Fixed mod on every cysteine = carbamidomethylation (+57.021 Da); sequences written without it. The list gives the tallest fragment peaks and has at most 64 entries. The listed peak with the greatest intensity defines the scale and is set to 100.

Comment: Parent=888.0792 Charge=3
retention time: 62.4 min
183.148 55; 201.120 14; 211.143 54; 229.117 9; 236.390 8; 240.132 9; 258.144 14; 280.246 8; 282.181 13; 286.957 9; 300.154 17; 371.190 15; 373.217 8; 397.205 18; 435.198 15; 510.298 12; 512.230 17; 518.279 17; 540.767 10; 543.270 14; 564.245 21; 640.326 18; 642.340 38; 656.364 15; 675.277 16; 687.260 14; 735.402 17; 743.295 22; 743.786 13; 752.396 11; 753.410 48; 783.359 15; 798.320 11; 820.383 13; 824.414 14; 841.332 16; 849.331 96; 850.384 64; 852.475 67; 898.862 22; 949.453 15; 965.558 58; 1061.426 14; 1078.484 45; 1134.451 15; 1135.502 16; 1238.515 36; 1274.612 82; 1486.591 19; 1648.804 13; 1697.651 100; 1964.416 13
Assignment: IPLADDKLVPDSCCGSNKQECQK
Confidence: firm
Formula: C108H180N32O40S3; Calculated mass: 2661.2197 Da; Share of listed intensity explained: 60%; Cleavages seen: 12 of 22; Protein's organism: Mytilus edulis; Order not fixed by the main ion series: L3-D5, D6-K7, P10-D11, S12-C13, G15-N17, K18-Q19, C21-K23
Ion assignments:
  435.198 y3 +CQK
  564.245 y4 +E
  820.383 y6 +KQ
  1078.484 y9 +GSN
  1238.515 y10 +C
  743.295 y12^2+ +SC
  1697.651 y14 +PD
  849.331 y14^2+
  898.862 y15^2+ +V
  850.384 y22^3+
  211.143 b2 +IP
  510.298 b5 +LAD
  753.410 b7 +DK
  965.558 b9 +LV
  258.144 y2-NH3
  675.277 y5-NH3
  735.402 b7-H2O
  183.148 a2
  282.181 internal-PLA
  300.154 internal-LAD
  397.205 internal-PLAD
  512.230 internal-PLADD
  640.326 internal-PLADDK

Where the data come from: The sample analysed here came from Mytilus edulis. Conditions of this sample: material: digestive gland mitochondria; extract: phosphoprotein enrichment; treatment: hypoxia-reoxygenation (10 min anoxia, 15 min reoxygenation). Digested with trypsin. The peptides were measured on Q Exactive.